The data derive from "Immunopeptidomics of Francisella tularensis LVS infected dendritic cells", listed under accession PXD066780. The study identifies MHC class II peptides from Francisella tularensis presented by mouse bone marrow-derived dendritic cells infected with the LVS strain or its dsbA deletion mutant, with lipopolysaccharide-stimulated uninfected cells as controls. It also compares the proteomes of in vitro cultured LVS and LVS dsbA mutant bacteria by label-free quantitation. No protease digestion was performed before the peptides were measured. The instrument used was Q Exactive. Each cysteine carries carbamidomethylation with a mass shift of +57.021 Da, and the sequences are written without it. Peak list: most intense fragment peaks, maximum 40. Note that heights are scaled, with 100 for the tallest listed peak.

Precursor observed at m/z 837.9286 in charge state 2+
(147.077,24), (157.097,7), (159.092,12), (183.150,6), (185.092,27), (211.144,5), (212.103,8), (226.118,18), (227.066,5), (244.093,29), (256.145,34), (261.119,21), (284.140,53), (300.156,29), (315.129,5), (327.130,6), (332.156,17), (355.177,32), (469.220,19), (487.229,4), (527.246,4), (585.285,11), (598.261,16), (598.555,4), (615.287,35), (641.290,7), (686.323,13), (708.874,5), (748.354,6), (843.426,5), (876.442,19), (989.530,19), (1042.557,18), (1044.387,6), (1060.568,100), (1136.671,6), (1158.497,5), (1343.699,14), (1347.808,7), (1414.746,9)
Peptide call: KPGTTVEYLAPWANQ (prob. 0.90)
PTMs: none | Error: +0.8 ppm | Intensity explained: 75% | Bond coverage: 6 of 14 | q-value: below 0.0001 | Taxon: Mus musculus | Neutral mass: 1673.843 Da
Interpreted peaks: 147.077 -> y1, 261.119 -> y2, 332.156 -> y3, 615.287 -> y5, 686.323 -> y6, 876.442 -> b8, 989.530 -> b9, 1060.568 -> b10, 1343.699 -> b12, 1414.746 -> b13, 244.093 -> y2-NH3, 315.129 -> y3-NH3, 598.261 -> y5-NH3, 1042.557 -> b10-H2O, 256.145 -> PW-CO internal, 284.140 -> PW internal, 355.177 -> APW internal, 469.220 -> PWAN internal, 585.285 -> PGTTVE internal, 159.092 -> Imm-W